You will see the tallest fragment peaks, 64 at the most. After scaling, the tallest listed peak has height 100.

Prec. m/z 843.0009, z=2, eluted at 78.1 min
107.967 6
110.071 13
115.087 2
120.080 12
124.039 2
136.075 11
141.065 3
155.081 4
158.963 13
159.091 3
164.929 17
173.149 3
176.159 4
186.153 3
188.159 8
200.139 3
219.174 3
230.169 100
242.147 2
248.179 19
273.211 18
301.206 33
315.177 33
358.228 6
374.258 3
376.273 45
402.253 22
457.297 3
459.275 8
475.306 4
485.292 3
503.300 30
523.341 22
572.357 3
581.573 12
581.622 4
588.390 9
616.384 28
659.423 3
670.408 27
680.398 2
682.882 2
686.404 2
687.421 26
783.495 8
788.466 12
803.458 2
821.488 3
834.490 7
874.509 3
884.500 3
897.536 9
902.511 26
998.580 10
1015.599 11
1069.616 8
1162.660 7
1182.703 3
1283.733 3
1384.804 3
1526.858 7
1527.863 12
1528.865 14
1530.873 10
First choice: [TMT6plex]-ATTLATNIFFK[TMT6plex]
Assignment confidence: secure
Competing matches: nothing close
PTMs: a TMT 6/10/11-plex tag on the N-terminus and a TMT 6/10/11-plex tag on K11
Elemental formula: C74[13C]8H131N15[15N]2O20
Precursor mass error: -5.5 ppm
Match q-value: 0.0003
Measured neutral mass: 1683.987 Da
Fragment matches: 120.080 -> imm. F; 230.169 -> intact tag; 273.211 -> a1; 301.206 -> b1; 374.258 -> a2; 376.273 -> y1; 402.253 -> b2; 475.306 -> a3; 485.292 -> b3-H2O; 503.300 -> b3; 523.341 -> y2; 588.390 -> a4; 616.384 -> b4; 659.423 -> a5; 670.408 -> y3; 687.421 -> b5; 783.495 -> y4; 788.466 -> b6; 834.490 -> precursor-NH3(2+); 874.509 -> a7; 884.500 -> b7-H2O; 897.536 -> y5; 902.511 -> b7; 998.580 -> y6; 1015.599 -> b8; 1069.616 -> y7; 1162.660 -> b9; 1182.703 -> y8; 1384.804 -> y10

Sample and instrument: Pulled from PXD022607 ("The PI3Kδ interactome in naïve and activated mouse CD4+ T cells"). The specimen is from Mus musculus. Sample details: material: CD4+ T cell blasts; extract: streptavidin affinity purification; mixed: p110δ-AviTag vs control pull-down, unstimulated vs TCR-stimulated. The peptides come from proteins digested with trypsin. The peptide ions were fragmented by HCD; the mass spectrometer was Q Exactive Plus.